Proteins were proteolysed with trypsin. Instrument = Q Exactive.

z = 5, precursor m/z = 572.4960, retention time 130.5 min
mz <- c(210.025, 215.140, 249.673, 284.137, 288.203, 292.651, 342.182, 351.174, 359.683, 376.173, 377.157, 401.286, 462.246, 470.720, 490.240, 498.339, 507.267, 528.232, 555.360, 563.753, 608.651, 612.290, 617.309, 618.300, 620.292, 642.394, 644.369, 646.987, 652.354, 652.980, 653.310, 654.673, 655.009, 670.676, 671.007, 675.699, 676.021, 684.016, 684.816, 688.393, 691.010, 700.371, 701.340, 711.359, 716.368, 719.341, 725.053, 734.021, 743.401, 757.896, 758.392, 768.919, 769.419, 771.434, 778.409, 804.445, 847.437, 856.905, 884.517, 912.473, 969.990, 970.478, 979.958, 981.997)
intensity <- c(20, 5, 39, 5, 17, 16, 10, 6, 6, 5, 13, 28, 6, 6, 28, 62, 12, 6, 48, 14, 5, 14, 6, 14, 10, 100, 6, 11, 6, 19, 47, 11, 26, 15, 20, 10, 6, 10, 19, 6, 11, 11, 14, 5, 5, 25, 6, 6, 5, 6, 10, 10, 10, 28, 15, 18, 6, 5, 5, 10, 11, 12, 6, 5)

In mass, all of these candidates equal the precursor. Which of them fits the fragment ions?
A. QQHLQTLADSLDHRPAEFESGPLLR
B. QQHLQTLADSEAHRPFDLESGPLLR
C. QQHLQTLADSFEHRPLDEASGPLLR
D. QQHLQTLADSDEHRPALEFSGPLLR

B, QQHLQTLADSEAHRPFDLESGPLLR. Matched b and y ions by option: 13 for A, 16 for B, 12 for C and 12 for D.

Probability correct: 0.99
Assigned peaks: y6 (642.394); y4 (498.339); y5 (555.360); b12-NH3++ (653.310); y4++ (249.673); b4-NH3 (490.240); y3 (401.286); y7 (771.434); b6-NH3 (719.341); y18+++ iso1 (671.007); y14++ (804.445); y2 (288.203); y18+++ (670.676); b5-NH3 (618.300); b3-NH3 (377.157); b4 (507.267); y17+++ (646.987); y17++ (969.990); y13++ iso1 (769.419); y16++ (912.473); y13++ (768.919); b6-H2O++ (359.683); b5-H2O (617.309); y16+++ (608.651); b3-H2O (376.173); y8 (884.517); TL internal (215.140)